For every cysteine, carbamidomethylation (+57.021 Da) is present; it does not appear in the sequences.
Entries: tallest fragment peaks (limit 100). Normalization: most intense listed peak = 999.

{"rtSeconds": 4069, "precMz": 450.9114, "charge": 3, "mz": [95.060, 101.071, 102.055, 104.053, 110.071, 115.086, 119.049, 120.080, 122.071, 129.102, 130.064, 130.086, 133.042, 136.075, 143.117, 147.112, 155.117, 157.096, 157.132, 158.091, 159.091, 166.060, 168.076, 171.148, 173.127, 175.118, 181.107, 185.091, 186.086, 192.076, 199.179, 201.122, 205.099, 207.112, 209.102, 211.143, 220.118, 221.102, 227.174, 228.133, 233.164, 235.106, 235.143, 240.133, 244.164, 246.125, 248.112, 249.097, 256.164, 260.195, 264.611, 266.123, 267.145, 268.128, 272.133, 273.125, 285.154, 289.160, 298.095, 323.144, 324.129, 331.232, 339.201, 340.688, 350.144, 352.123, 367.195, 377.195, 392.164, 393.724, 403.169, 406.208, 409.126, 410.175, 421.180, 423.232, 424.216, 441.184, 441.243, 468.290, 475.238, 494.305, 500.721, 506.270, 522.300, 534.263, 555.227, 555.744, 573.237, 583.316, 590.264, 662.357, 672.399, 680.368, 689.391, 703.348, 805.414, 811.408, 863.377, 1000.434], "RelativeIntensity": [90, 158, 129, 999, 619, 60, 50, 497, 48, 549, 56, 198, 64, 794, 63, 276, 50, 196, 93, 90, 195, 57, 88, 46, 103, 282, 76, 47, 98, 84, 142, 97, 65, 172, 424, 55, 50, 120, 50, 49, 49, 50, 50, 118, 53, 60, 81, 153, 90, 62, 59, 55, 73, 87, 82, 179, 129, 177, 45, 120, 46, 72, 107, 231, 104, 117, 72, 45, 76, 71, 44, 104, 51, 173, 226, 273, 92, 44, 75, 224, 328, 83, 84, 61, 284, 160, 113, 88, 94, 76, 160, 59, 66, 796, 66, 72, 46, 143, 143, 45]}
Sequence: QGVVGVMPDHALK (confidence 99%)
Modifications: none; Calculated monoisotopic mass: 1349.7126 Da; Intensity explained: 46%; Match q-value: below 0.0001; Organism: Sparus aurata; Precursor neutral mass: 1349.712 Da; Order not shown by the fragments: Q1-G2, V4-G5
Assigned peaks:
m/z 101.071: a1
m/z 104.053: imm(M)
m/z 110.071: imm(H)
m/z 129.102: y1-18
m/z 130.086: y1-17
m/z 147.112: y1
m/z 158.091: a2
m/z 168.076: b2-18
m/z 186.086: b2
m/z 256.164: internal GVV
m/z 260.195: y2
m/z 267.145: b3-18
m/z 268.128: b3-17
m/z 285.154: b3
m/z 324.129: internal DHA
m/z 331.232: y3
m/z 340.688: y6^2
m/z 350.144: internal PDH
m/z 367.195: b4-17
m/z 406.208: y7^2
m/z 421.180: internal PDHA
m/z 423.232: b5-18
m/z 424.216: b5-17
m/z 441.243: b5
m/z 468.290: y4
m/z 522.300: b6-18
m/z 534.263: internal PDHAL
m/z 583.316: y5
m/z 662.357: y6-18
m/z 680.368: y6
m/z 811.408: y7

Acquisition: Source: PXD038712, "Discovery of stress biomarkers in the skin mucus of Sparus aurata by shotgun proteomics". The sample analysed here came from Sparus aurata. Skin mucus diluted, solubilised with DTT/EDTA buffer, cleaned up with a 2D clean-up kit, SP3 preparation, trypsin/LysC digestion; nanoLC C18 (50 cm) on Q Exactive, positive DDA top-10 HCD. The sample: material: skin mucus; treatment: hypoxia. The peptides result from digestion with trypsin. Mass spectrometer: Q Exactive.